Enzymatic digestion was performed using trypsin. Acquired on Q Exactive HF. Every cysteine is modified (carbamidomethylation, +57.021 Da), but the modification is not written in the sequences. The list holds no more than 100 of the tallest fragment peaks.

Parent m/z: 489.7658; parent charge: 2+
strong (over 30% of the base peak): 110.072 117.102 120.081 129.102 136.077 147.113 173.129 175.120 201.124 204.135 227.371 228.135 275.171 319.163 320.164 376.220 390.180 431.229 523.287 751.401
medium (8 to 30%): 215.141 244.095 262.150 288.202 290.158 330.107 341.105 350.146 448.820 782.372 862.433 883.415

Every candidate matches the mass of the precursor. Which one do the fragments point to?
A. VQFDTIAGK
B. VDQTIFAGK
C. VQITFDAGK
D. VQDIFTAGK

D, namely VQDIFTAGK. Matched b and y fragment ions: 5 for A, 3 for B, 5 for C and 8 for D.

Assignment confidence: 99%
Peak annotations: imm. F (120.08); y1-H2O (129.10); y2 (204.14); internal FTA (320.16); y7 (751.40); y4 (376.22); b2 (228.14); y1 (147.11); y3 (275.17); y8-H2O²⁺ (431.23); y5 (523.29); y8-NH3 (862.43); y5²⁺ (262.15)